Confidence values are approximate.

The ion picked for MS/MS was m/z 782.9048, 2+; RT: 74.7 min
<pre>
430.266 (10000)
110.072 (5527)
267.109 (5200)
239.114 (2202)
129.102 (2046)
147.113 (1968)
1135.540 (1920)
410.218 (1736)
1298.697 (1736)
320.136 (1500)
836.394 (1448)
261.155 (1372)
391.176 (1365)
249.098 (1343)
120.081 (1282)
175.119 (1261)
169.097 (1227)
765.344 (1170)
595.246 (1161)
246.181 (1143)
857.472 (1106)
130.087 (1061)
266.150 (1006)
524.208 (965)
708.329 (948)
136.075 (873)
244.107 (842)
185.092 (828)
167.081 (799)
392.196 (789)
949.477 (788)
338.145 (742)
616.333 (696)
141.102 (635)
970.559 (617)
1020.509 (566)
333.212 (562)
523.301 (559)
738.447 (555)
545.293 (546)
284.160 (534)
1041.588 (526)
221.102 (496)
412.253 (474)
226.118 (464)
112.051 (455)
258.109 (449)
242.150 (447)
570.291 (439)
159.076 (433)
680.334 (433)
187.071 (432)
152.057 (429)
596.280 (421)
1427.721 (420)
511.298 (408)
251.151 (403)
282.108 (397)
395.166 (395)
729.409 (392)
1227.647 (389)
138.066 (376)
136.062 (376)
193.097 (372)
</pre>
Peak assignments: 110.072 (Imm-H), 129.102 (y1-H2O), 130.087 (y1-NH3), 147.113 (y1), 159.076 (int. GE-CO), 167.081 (int. PS-H2O), 185.092 (int. PS), 187.071 (int. GE), 239.114 (a2), 242.150 (int. ALG), 246.181 (y2), 249.098 (b2-H2O), 258.109 (int. EAG), 266.150 (int. PSV-H2O), 267.109 (b2), 284.160 (int. PSV), 320.136 (b3-H2O), 333.212 (y3), 338.145 (b3), 395.166 (b4), 412.253 (y4-H2O), 430.266 (y4), 524.208 (b5), 545.293 (y5), 595.246 (b6), 616.333 (y6), 680.334 (a7), 708.329 (b7), 729.409 (y7), 765.344 (b8), 836.394 (b9), 857.472 (y9), 949.477 (b10), 970.559 (y10), 1020.509 (b11), 1041.588 (y11), 1135.540 (b12), 1227.647 (y13), 1298.697 (y14), 1427.721 (y15)
Peptide call: HEAGEALGAIADPSVK, probability 0.99
Molecular formula: C67H109N19O24 | Calculated monoisotopic mass: 1563.7893 Da | Error: +3.7 ppm | Source protein: Deoxyhypusine hydroxylase (dohh-1, Q17949) | Protein positions: 94-109 | Protein's organism: Caenorhabditis elegans

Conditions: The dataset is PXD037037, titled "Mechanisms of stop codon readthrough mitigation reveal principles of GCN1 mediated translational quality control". Species listed for the study: Caenorhabditis elegans and Homo sapiens. Peptides were produced with trypsin as the protease. Acquisition details: instrument Q Exactive HF, fragmentation HCD.